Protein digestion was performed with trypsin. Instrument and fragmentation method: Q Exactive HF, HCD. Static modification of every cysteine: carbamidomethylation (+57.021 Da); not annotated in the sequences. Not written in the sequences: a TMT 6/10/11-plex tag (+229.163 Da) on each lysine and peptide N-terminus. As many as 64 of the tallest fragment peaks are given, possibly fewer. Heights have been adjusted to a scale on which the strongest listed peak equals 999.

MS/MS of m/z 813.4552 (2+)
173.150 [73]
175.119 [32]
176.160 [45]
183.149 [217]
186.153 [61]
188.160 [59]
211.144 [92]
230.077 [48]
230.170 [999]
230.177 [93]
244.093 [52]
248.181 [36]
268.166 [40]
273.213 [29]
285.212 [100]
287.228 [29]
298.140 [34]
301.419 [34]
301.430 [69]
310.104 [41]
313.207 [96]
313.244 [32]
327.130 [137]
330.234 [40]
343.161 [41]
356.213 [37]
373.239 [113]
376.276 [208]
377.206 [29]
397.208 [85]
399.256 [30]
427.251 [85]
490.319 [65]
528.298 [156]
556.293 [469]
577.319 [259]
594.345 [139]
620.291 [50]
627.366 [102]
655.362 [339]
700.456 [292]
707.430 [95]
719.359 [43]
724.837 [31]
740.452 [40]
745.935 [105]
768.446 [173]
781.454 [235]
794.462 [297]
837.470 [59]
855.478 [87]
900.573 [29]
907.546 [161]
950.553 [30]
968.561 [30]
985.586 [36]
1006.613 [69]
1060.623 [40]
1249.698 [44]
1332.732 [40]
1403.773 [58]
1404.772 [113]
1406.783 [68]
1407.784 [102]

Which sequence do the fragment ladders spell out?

A neutral mass of 1624.896 Da follows from the precursor at m/z 813.4552 with charge 2+.

From a start of water plus a proton (19.018), the y ions read from the C-terminal end:
y1 376.276: +357.258 = K(+229.16)
y ion 594.345: +218.069 = a gap that could be A + M(+15.99), or M + S
y ion 707.430: +113.085 = L/I
y ion 794.462: +87.032 = S
y ion 907.546: +113.084 = L/I
y ion 1006.613: +99.067 = V
y ion 1249.698: +243.085 = a gap that could be D + Q, or E + N, or G + W
The whole peptide (MH+) lies 376.21 above the last y ion, matching M(+15.99) with the terminal +229.16

b ions in order from the N-terminus, measured from a proton (1.007):
b1 377.206: +376.199 = M(+15.99) with the terminal +229.16
b3 620.291: +243.085 = a gap that could be D + Q, or E + N, or G + W
b4 719.359: +99.068 = V

That gives M(ox)(243.085 Da)VLSL(218.069 Da)K; these steps do not settle the rest. L is written for L/I.

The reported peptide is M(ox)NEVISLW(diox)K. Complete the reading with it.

243.085: NE, 243.086 by calculation
218.069: W(diox), 218.069 by calculation
Peptide mass: 1624.890 Da (calculated).

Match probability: 0.90
Marked peaks: 230.170: cleaved tag | 376.276: y1+ | 377.206: b1+ | 427.251: b2-CH4SO+ | 556.293: b3-CH4SO+ | 577.319: y2-NH3+ | 594.345: y2+ | 620.291: b3+ | 655.362: b4-CH4SO+ | 707.430: y3+ | 719.359: b4+ | 768.446: b5-CH4SO+ | 781.454: precursor-CH4SO++ | 794.462: y4+ | 855.478: b6-CH4SO+ | 907.546: y5+ | 968.561: b7-CH4SO+ | 1006.613: y6+ | 1249.698: y8+